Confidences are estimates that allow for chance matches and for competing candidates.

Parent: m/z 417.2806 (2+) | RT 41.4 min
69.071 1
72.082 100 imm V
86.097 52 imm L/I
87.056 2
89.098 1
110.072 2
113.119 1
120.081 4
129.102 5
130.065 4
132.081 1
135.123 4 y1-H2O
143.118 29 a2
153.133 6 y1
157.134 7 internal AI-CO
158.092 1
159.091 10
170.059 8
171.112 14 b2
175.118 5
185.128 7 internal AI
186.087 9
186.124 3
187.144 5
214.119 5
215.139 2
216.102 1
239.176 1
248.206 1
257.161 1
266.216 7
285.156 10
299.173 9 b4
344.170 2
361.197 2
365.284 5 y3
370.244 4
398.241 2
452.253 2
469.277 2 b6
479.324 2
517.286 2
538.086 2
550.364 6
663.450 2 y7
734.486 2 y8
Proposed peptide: VAGAIGIVK(+6.02) - 40%
Neutral mass: 832.547 Da

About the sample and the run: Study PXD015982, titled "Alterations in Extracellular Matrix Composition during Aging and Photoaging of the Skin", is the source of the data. The sample comes from Homo sapiens. The sample: material: skin, forearm (sun-exposed). Peptides were produced with trypsin as the protease. Instrument for these spectra: LTQ Orbitrap Velos.